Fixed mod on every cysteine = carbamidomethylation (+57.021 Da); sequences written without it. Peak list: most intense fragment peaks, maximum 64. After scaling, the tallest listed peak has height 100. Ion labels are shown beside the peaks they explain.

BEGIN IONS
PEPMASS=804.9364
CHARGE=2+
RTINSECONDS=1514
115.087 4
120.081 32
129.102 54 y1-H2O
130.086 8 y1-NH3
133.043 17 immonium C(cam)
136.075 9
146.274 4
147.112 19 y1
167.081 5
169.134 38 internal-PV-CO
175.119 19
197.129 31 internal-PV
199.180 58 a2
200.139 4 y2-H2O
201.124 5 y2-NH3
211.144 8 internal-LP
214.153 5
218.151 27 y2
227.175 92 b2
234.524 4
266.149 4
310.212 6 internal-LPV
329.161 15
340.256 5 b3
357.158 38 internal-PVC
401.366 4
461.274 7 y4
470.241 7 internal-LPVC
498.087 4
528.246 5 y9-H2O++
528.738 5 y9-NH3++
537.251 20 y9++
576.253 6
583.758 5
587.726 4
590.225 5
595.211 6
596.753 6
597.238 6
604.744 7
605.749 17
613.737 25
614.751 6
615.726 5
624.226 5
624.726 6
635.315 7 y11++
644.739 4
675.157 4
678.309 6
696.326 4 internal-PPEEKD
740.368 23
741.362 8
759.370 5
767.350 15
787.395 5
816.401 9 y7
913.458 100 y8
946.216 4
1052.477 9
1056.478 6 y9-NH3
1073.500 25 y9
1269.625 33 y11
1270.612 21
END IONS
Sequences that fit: {"LLLPVCPPEEKDAK": "99%"}
Precursor error: -0.6 ppm | Protein: Glutathione S-transferase A1 (GSTA1, P08263) | Organism: Homo sapiens | Measured neutral mass: 1607.858 Da

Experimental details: Material from Homo sapiens was analysed. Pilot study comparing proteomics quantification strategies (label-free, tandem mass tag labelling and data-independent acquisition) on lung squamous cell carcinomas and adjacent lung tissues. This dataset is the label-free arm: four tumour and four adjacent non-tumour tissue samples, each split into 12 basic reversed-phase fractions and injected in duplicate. Sample details: material: lung tissue; clinical group: lung squamous cell carcinoma tumor; method: label-free LC-MS/MS, Q Exactive, basic reversed-phase fractionation; fraction: bRPLC fraction 10. Fragmentation = HCD.